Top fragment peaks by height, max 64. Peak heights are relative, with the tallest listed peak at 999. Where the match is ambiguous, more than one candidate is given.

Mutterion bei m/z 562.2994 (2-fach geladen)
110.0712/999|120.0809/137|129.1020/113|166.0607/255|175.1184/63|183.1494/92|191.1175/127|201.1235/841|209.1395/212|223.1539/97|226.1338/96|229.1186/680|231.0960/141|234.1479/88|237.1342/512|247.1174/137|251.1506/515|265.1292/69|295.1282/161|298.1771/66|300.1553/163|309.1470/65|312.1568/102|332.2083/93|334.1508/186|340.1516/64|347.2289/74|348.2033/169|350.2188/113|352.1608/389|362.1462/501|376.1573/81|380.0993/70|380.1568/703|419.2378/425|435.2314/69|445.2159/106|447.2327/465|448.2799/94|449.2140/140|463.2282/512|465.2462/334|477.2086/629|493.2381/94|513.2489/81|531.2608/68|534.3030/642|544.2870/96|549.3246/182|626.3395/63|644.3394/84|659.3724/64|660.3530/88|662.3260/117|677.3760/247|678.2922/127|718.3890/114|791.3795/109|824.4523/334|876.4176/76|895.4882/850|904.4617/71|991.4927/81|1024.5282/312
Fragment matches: imm. F at 120.08, y1-H2O at 129.10, a2 at 201.12, b2 at 229.12, y2 at 234.15, b3 at 300.16, y3 at 347.23, y4 at 448.28, y5 at 549.32, y6-H2O at 659.37, y6-NH3 at 660.35, y7 at 824.45, y8 at 895.49, y9 at 1024.53
Assignment: VEAFQTTISK (very likely)
Mods: none
Chemical formula: C50H82N12O17
Mass error: -7.0 ppm
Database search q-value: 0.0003
From protein: Proteasome activator complex subunit 2 (PSME2, Q9UL46)
Position in protein: 157-166
Observed mass: 1122.584 Da
Order not shown by the fragments: F4-Q5, S9-K10

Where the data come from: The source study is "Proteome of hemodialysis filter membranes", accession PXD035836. Organism: Homo sapiens. Sample details: material: hemodialysis membrane eluate; clinical group: end stage renal disease; treatment: hemodialysis; extract: chaotropic buffer elution; time: day 9; method: Orbitrap Exploris 480 with FAIMS. The proteins were cleaved with trypsin. Fragmentation used: HCD.